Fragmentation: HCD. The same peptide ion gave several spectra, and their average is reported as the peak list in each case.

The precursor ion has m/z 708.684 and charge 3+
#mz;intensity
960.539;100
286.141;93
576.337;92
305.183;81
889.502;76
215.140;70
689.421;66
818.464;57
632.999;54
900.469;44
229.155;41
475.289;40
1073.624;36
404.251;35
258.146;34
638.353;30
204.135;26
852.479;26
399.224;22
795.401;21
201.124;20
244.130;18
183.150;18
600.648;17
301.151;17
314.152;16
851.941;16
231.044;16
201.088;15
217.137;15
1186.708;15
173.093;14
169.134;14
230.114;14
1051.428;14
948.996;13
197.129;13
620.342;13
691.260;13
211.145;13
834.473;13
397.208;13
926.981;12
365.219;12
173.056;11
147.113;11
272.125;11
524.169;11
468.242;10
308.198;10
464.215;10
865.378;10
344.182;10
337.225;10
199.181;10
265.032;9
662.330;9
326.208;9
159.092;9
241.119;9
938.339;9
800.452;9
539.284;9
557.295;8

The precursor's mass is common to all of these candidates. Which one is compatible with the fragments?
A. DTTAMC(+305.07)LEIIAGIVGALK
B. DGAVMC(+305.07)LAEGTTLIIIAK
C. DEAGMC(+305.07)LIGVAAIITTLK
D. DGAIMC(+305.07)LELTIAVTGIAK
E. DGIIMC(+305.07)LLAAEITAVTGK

DGIIMC(+305.07)LLAAEITAVTGK, candidate E. b and y ions matched in the spectrum: 1 for A, 2 for B, 1 for C, 2 for D and 17 for E.

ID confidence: almost certain
Fragment annotation:
m/z 147.11: y1
m/z 173.06: b2
m/z 173.09: internal TA
m/z 197.13: internal IT-H2O
m/z 201.09: internal AE
m/z 201.12: internal VT
m/z 204.14: y2
m/z 215.14: internal IT
m/z 258.15: a3
m/z 272.13: internal AAE
m/z 286.14: b3
m/z 305.18: y3
m/z 344.18: internal EIT
m/z 399.22: b4
m/z 404.25: y4
m/z 475.29: y5
m/z 576.34: y6
m/z 689.42: y7
m/z 800.45: y8-H2O
m/z 818.46: y8
m/z 889.50: y9
m/z 938.34: b6
m/z 960.54: y10
m/z 1051.43: b7
m/z 1073.62: y11
m/z 1186.71: y12